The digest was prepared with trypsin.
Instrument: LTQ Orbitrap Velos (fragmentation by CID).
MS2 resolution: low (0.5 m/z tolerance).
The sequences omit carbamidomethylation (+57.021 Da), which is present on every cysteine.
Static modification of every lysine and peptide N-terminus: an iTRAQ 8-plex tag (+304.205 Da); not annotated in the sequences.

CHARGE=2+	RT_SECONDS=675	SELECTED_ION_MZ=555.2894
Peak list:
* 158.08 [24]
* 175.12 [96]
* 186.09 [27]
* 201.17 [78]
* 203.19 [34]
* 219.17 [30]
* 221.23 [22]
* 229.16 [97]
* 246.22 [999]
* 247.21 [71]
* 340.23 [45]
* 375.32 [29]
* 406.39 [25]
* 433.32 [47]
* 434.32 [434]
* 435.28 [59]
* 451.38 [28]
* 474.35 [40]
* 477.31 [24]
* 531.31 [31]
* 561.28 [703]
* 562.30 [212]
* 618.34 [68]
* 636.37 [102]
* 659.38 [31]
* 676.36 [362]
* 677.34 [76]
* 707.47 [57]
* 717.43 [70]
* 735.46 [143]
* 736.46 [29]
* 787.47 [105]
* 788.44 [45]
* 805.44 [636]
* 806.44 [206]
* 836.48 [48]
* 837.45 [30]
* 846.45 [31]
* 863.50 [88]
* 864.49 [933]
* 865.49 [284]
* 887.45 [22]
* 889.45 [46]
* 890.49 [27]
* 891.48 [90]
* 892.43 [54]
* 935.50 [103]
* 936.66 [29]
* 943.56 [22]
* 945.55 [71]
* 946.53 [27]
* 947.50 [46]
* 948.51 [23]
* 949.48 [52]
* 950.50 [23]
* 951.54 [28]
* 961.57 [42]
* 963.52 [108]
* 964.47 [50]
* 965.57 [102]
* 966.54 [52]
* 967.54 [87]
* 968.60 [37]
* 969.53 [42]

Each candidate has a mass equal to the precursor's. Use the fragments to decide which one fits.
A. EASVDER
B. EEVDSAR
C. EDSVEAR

Answer: C

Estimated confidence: confident
Peaks accounted for:
175.12,y1
229.16,y2-NH3
246.22,y2
375.32,y3
406.39,a1
434.32,b1
435.28,b1 iso1
474.35,y4
531.31,b2-H2O
561.28,y5
562.30,y5 iso1
618.34,b3-H2O
636.37,b3
659.38,y6-NH3
676.36,y6
677.34,y6 iso1
707.47,a4
717.43,b4-H2O
735.46,b4
736.46,b4 iso1
836.48,a5
846.45,b5-H2O
864.49,b5
865.49,b5 iso1
935.50,b6
936.66,b6 iso1